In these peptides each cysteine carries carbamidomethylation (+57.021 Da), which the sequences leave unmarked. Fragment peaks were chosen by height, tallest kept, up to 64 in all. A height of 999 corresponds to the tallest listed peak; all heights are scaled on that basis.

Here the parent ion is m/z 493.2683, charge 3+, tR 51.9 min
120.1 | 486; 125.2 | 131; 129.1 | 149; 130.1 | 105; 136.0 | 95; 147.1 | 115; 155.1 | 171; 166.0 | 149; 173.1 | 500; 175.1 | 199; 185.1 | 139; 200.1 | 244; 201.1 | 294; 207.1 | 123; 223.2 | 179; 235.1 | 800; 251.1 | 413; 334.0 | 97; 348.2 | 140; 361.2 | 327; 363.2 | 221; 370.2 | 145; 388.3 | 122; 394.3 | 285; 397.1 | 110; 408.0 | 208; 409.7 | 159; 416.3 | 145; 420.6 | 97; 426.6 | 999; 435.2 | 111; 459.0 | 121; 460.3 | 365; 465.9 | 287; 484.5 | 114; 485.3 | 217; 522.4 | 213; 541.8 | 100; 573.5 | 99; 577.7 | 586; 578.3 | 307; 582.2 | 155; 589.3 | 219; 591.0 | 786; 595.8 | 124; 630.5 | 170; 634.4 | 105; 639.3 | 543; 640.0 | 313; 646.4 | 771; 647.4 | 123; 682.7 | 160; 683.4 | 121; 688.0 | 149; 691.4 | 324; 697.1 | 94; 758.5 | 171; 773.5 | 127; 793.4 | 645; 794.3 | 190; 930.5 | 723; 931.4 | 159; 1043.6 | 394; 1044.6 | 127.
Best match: LSPHLHFGEVSVR (confidence 99%)
Formula: C67H104N20O18 | Error: -0.5 ppm | Backbone bonds with an ion: 11 of 12 | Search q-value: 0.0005 | Order not shown by the fragments: S11-V12
Peak labels: 426.6 = y11+++, 591.0 = y10++, 646.4 = y6, 930.5 = y8, 793.4 = y7, 639.3 = y11++, 173.1 = a2, 120.1 = immonium F, 1043.6 = y9, 460.3 = y4, 361.2 = y3, 201.1 = b2, 465.9 = y8++, 589.3 = y5, 522.4 = y9++, 175.1 = y1, 794.3 = y7 M+1, 630.5 = y11-H2O++, 931.4 = y8 M+1, 1044.6 = y9 M+1, 647.4 = y6 M+1, 683.4 = y12++, 435.2 = b4, 397.1 = y7++

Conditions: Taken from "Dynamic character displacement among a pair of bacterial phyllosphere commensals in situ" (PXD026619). Species listed for the study: Rhizobium sp. Leaf68 and Sphingomonas sp. Leaf257. Digestion enzyme: trypsin. The spectra come from Orbitrap Fusion, and fragmentation was by HCD. MS2 resolution: low (0.5 m/z tolerance).